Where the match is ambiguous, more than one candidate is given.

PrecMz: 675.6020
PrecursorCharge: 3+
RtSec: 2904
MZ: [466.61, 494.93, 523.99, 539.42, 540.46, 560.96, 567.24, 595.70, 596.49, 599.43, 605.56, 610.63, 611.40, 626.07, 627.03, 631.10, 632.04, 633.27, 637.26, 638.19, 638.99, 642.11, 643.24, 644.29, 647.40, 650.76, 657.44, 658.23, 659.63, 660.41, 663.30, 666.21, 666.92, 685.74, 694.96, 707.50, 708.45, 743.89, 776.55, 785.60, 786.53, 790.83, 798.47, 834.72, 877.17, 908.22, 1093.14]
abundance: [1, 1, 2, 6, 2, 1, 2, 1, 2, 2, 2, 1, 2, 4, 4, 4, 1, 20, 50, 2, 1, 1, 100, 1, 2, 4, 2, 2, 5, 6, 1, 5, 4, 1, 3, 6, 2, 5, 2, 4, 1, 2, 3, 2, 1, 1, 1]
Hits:
  ADES[Phospho]S[Phospho]DAAGEPQPAPAPVR, probability 0.90
PTMs: phosphorylation on S4 and phosphorylation on S5 | Calculated monoisotopic mass: 2023.7925 Da | Error: -4.1 ppm | Bond coverage: 3 of 18 | Source protein: Troponin I, cardiac muscle (Tnni3, P48787) | Location: 2-20 | Precursor neutral mass: 2023.784 Da | Order not fixed by the main ion series: A1-D6, A7-Q12, P13-A14, P15-R19
What each peak is: 539.42 y5; 540.46 y5 13C; 631.10 y13^2+; 633.27 b5-17; 643.24 parent-98^3+; 650.76 b12-18^2+; 694.96 b14-98^2+; 707.50 y7; 708.45 y7 13C

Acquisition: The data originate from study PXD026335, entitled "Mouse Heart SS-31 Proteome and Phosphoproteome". Species sampled: Mus musculus. Sample details: material: heart; extract: phosphopeptide enrichment (Fe-IMAC); method: LTQ Orbitrap Velos, CID ion trap MS/MS. Digestion protease: trypsin. How were the ions fragmented? By CID. Fragment m/z values are accurate only to about 0.5.